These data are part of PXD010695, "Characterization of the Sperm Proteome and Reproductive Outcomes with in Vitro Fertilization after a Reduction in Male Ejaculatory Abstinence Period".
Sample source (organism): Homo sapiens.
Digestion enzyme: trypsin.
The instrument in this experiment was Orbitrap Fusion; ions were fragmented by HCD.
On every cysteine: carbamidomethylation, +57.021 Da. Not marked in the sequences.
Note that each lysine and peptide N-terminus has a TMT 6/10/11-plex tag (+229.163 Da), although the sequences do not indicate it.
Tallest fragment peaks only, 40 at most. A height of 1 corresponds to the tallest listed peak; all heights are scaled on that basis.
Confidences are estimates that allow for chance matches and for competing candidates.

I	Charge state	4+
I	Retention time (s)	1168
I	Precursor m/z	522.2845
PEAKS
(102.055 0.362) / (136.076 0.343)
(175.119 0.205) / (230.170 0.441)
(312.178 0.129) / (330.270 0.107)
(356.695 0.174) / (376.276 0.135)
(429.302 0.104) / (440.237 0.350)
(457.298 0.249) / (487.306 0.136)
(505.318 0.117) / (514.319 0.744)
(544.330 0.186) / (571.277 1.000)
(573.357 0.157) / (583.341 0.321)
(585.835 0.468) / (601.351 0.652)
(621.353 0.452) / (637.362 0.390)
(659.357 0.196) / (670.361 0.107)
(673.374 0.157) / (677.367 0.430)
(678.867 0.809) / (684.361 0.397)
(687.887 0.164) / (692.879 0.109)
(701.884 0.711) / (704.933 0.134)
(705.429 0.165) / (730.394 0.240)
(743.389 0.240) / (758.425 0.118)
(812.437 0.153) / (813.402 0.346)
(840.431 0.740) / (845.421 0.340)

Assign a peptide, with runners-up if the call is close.
* LGGGSEDAKEIMQHR (near certain, 99%)

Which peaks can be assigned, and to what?
imm. E (102.06), y1 (175.12), cleaved tag (230.17), y2 (312.18), a3 (429.30), y3 (440.24), b3 (457.30), int(KE) (487.31), b4 (514.32), int(DAK) (544.33), y4 (571.28), a5 (573.36), b5-H2O (583.34), y7++ (585.84), b5 (601.35), y8++ (621.35), b9++ (637.36), int(EDAK) (673.37), y9++ (678.87), y5 (684.36), b10-H2O++ (692.88), b10++ (701.88), b6 (730.39), y10++ (743.39), b11++ (758.43), y6 (813.40), b7 (845.42)

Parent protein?
RAC-alpha serine/threonine-protein kinase (AKT1, P31749), residues 392 to 406.

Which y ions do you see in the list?
y1, y2, y3, y4, y5, y6, y7, y8, y9 and y10.

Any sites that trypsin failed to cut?
Missed cleavages: 1; C-terminal to K9.

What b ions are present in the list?
b3, b4, b5, b6, b7, b9, b10 and b11.